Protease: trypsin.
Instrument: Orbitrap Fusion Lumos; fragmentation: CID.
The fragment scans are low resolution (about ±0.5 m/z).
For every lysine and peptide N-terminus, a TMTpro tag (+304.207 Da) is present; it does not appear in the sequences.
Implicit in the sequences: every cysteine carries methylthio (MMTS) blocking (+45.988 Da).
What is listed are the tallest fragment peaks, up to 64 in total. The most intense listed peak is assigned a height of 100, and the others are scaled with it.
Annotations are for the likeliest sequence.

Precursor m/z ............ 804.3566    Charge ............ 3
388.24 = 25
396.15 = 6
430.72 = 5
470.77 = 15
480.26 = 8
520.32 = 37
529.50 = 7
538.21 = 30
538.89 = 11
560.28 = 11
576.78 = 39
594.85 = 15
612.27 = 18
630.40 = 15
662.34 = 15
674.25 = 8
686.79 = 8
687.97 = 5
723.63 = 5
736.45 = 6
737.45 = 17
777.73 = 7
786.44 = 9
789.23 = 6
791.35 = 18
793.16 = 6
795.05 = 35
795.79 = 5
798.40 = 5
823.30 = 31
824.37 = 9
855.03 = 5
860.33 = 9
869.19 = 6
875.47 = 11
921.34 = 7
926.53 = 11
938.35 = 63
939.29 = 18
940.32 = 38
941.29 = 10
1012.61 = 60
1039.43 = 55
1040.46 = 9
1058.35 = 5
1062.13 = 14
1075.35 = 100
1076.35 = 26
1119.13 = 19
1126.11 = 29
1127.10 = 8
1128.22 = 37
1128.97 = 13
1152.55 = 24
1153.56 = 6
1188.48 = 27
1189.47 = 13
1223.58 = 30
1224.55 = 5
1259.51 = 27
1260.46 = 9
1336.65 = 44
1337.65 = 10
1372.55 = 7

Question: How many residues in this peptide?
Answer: Number of residues: 18.

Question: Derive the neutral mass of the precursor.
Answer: A neutral mass of 2410.048 Da follows from (m/z − 1.00728) × 3.

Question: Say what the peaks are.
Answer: y9 = 1075.35 | y8 = 938.35 | b15++ = 1012.61 | b6 = 1039.43 | b9 = 1336.65 | b7++ = 576.78 | b5 = 940.32 | b6++ = 520.32 | b11++ = 795.05 | y7 = 823.30 | y9++ = 538.21 | b8 = 1223.58 | y11 = 1259.51 | y10 = 1188.48 | y9 iso1 = 1076.35 | y3 = 388.24 | b7 = 1152.55 | b17++ = 1119.13 | b8++ = 612.27 | y8 iso1 = 939.29 | b4 = 791.35 | b10++ = 737.45 | y11++ = 630.40 | y10++ = 594.85 | b5++ = 470.77 | b3 = 662.34 | b16++ = 1062.13 | y10 iso1 = 1189.47 | b13++ = 926.53 | y5 = 560.28 | y15++ = 875.47 | b9 iso1 = 1337.65 | b5 iso1 = 941.29 | y11 iso1 = 1260.46 | b6 iso1 = 1040.46 | y7 iso1 = 824.37 | b12-H2O++ = 860.33 | y12++ = 686.79 | y6 = 674.25 | y8-NH3 = 921.34 | y12 = 1372.55 | y13++ = 736.45 | b7 iso1 = 1153.56 | b8 iso1 = 1224.55 | y9-NH3 = 1058.35 | parent-H2O+++ = 798.40

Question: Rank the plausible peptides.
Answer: NQDECVIALHDCNGDVNR - very strong

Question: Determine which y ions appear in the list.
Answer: y3, y5, y6, y7, y8, y9, y10, y11, y12, y13 and y15.